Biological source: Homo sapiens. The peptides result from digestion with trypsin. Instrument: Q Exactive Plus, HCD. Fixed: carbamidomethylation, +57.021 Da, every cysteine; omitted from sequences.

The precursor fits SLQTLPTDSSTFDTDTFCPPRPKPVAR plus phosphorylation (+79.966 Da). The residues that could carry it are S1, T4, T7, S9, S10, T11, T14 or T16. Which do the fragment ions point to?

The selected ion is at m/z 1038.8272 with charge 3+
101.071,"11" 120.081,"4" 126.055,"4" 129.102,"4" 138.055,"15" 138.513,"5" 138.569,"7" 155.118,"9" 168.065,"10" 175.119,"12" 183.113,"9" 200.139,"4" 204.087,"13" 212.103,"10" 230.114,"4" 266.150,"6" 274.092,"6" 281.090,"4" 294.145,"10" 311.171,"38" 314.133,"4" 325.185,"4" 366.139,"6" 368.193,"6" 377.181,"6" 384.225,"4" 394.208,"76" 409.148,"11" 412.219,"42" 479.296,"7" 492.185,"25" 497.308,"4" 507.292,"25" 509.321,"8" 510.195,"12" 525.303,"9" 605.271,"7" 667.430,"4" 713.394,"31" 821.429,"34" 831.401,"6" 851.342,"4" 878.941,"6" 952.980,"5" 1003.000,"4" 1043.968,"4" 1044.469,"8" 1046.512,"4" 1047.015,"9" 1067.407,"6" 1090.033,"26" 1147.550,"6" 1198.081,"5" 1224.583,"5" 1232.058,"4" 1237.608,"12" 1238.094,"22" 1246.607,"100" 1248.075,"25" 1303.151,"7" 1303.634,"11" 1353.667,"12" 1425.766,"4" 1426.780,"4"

ion(s): b2+ at 281.090, b3+ at 409.148 and y24++ at 1353.667 | fits: S1 | does not fit: T4. The site that agrees with b4+ at 510.195, y22++ at 1246.607 and y24++ at 1353.667 is S1 and not T7. With the modification on S1 there is a fit to y19++ at 1090.033, y22++ at 1246.607 and y24++ at 1353.667; with it on S9 there is not. The modification is placed on S1, which gives S(ph)LQTLPTDSSTFDTDTFCPPRPKPVAR.

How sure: 99%
Annotation: 175.12 (y1+), 667.43 (y6+), 509.32 (y9++), 1425.77 (y12+), 713.39 (y12++), 821.43 (y14++), 878.94 (y15++), 1003.00 (y17++), 1046.51 (y18++), 1090.03 (y19++), 1147.55 (y20++), 1198.08 (y21++), 1246.61 (y22++), 1303.15 (y23++), 1353.67 (y24++), 281.09 (b2+), 409.15 (b3+), 510.20 (b4+), 1237.61 (y22-H2O++), 1238.09 (y22-NH3++), 183.11 (b2-H3PO4+), 311.17 (b3-H3PO4+), 412.22 (b4-H3PO4+), 492.19 (b4-H2O+), 525.30 (b5-H3PO4+), 605.27 (b5-H2O+), 212.10 (internal QT-H2O), 230.11 (internal QT), 314.13 (internal PTD), 101.07 (Imm-Q), 120.08 (Imm-F), 1047.02 (y18++ iso1), 1426.78 (y12+ iso1)